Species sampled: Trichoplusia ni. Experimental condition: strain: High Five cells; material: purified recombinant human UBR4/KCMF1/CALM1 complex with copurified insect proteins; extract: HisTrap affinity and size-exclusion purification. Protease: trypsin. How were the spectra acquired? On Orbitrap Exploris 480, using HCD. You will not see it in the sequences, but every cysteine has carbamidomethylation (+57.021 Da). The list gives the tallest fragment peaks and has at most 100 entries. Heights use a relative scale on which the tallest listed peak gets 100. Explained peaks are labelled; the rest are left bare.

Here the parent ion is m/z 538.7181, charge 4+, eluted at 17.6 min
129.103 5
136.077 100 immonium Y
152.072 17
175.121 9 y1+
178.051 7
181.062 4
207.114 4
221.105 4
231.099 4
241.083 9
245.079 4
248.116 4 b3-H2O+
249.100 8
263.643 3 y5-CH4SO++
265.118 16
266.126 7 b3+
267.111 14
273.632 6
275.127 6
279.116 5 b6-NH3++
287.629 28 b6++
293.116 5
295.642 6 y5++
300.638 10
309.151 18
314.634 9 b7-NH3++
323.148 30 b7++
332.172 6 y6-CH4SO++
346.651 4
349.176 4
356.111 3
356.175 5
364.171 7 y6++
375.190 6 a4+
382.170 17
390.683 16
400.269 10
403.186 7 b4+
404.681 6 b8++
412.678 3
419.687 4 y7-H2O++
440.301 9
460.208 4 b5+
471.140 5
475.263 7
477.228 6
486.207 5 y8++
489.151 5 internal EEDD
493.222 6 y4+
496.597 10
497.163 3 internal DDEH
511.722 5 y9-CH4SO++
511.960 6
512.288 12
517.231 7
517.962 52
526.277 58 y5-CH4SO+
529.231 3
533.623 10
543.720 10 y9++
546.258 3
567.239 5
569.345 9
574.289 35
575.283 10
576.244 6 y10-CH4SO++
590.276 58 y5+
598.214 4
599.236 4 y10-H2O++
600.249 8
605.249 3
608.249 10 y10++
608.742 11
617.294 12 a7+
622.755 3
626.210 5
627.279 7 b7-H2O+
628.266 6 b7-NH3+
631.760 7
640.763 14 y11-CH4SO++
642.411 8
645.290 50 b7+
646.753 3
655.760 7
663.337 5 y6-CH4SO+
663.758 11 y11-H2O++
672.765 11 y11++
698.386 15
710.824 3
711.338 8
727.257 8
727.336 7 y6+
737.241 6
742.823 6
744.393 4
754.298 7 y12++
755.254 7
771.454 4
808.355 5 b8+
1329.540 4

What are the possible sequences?
GAHHGNAYEEDDEHPGM[+15.9949]NR
Reliability: 0.98